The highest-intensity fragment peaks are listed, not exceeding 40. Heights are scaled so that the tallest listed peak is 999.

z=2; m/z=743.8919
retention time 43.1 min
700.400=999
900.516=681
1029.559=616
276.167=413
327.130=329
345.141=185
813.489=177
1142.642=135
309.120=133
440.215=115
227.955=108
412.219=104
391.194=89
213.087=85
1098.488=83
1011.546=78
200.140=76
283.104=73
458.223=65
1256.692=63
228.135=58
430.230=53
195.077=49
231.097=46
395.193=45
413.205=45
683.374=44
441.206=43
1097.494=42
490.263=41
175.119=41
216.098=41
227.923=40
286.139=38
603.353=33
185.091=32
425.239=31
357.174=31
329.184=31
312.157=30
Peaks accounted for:
- 175.119: y1+ +R
- 276.167: y2+ +T
- 391.194: y3+ +D
- 490.263: y4+ +V
- 603.353: y5+ +L
- 700.400: y6+ +P
- 813.489: y7+ +L
- 900.516: y8+ +S
- 1029.559: y9+ +E
- 1142.642: y10+ +L
- 1256.692: y11+ +N
- 231.097: b2+ +ET
- 345.141: b3+ +N
- 458.223: b4+ +L
- 683.374: y6-NH3+
- 1011.546: y9-H2O+
- 213.087: b2-H2O+
- 327.130: b3-H2O+
- 440.215: b4-H2O+
- 430.230: a4+
- 200.140: NL-CO internal
- 216.098: TN internal
- 228.135: NL internal
- 329.184: TNL internal
- 425.239: PLVD internal
Leading candidate: ETNLESLPLVDTR
Confidence in the match: 0.99
Mods: none
Precursor mass error: +1.2 ppm
Bonds covered: 11 of 12
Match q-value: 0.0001
Protein match: Vimentin (Vim, E3VX82)
Protein positions: 425-437
Species: Heterocephalus glaber
Neutral mass: 1485.769 Da
Order not fixed by the main ion series: E1-T2

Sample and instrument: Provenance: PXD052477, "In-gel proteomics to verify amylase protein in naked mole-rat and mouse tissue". Species listed for the study: Mus musculus and Heterocephalus glaber. Sample details: extract: in-gel tryptic digest. The sample was digested using trypsin. These are HCD spectra acquired on Orbitrap Exploris 480.